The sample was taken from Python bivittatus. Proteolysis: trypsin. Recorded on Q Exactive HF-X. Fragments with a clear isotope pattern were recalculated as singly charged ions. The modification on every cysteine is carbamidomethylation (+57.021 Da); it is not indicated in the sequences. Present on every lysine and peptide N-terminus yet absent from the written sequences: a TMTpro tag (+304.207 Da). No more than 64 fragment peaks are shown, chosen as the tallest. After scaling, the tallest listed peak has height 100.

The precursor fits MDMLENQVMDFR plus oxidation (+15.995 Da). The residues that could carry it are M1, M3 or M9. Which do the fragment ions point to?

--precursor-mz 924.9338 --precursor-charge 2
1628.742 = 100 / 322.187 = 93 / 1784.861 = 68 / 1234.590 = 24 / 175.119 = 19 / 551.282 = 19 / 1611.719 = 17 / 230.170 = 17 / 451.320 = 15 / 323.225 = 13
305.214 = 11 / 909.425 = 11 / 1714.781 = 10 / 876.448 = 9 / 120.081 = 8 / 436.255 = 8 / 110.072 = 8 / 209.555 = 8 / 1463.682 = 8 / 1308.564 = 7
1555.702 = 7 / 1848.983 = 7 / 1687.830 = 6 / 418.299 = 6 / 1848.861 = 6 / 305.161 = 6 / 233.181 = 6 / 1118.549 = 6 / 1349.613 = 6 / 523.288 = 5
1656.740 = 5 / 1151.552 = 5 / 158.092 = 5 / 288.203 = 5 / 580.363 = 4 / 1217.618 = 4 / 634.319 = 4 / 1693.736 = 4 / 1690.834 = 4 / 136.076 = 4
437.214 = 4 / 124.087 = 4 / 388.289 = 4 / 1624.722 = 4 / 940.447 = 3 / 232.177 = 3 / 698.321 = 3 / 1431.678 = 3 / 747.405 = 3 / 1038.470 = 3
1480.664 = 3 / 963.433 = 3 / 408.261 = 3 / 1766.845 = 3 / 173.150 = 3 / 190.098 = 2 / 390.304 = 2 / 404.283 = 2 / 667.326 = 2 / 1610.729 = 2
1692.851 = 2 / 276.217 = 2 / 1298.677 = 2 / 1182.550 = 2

It sits on M3: MDM[Oxidation]LENQVMDFR. The assignment to M3 agrees with b1 at 436.255 and b2 at 551.282, while the assignment to M1 does not. Localization to M3 is in line with y7 at 909.425, b5 at 940.447 and y9 at 1151.552; localization to M9 is not.

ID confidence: 99%
Fragment matches:
175.12: y1
322.19: y2
437.21: y3
667.33: y5
909.43: y7
1038.47: y8
1151.55: y9
436.26: b1
551.28: b2
698.32: b3
940.45: b5
1182.55: b7
158.09: y1-NH3
305.16: y2-NH3
1234.59: y10-CH4SO
1349.61: y11-CH4SO
634.32: b3-CH4SO
747.41: b4-CH4SO
876.45: b5-CH4SO
1118.55: b7-CH4SO
1217.62: b8-CH4SO
1463.68: b10-CH4SO
1656.74: b11-H2O
408.26: a1
523.29: a2
1848.86: prec
120.08: imm F
305.21: tag ion